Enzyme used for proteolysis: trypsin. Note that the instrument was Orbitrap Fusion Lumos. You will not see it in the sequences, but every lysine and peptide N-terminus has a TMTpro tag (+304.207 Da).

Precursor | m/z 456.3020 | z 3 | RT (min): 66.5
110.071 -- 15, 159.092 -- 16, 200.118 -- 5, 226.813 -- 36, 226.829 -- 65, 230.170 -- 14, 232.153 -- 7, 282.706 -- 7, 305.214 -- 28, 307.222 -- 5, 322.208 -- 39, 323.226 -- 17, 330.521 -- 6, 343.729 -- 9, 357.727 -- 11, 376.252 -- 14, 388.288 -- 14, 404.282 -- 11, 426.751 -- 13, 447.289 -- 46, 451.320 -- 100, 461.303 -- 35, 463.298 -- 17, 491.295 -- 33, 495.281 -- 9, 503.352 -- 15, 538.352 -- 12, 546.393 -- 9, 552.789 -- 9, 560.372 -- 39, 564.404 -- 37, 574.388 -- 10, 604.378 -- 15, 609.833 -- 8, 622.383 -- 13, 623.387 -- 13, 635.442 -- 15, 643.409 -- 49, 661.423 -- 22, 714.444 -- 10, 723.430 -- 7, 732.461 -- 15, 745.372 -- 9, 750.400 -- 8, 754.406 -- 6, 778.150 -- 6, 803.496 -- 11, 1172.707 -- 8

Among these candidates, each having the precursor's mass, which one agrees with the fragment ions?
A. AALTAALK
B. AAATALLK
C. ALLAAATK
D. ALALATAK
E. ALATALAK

Choice A (AALTAALK).

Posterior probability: 0.99
Annotated peaks: y1 +K 451.320 | y2 +L 564.404 | y2++ 282.706 | y3 +A 635.442 | b1 +A 376.252 | b2 +A 447.289 | b3 +L 560.372 | b4 +T 661.423 | b5 +A 732.461 | b6 +A 803.496 | y2-H2O 546.393 | b4-H2O 643.409 | b5-H2O 714.444 | whole tag 305.214